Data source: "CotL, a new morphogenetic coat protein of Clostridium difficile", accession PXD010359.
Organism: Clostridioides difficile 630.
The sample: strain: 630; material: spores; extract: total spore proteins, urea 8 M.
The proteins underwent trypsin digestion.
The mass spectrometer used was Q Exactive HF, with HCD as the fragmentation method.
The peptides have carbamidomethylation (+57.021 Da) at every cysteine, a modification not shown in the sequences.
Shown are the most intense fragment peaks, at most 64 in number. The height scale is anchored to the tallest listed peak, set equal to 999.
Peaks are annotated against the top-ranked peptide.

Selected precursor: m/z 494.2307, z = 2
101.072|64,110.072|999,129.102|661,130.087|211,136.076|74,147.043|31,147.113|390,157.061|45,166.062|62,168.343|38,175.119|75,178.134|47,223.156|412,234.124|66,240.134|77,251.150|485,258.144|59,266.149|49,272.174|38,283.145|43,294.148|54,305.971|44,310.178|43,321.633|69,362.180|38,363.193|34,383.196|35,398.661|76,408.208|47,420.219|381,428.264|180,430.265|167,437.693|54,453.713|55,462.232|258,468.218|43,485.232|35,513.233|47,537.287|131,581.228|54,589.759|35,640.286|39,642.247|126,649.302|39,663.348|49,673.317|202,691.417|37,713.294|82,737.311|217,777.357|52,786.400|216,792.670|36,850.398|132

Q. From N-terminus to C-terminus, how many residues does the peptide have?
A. The peptide has 8 residues.

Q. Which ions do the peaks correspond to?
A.
ion	m/z
y1 +K	147.113
y6	737.311
y7 +L	850.398
b2 +HL	251.150
b5 +EDM[Oxidation]	642.247
b5(2+)	321.633
b6 +A	713.294
y1-H2O	129.102
y1-NH3	130.087
y2-NH3	258.144
y6-CH4SO	673.317
y7-CH4SO	786.400
b3-H2O	362.180
b7-CH4SO	777.357
a2	223.156
precursor-CH4SO(2+)	462.232
precursor-H2O(2+)	485.232
Imm-Q	101.072
Imm-H	110.072

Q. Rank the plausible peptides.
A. HLEDM[Oxidation]AQK
Est. probability: 98%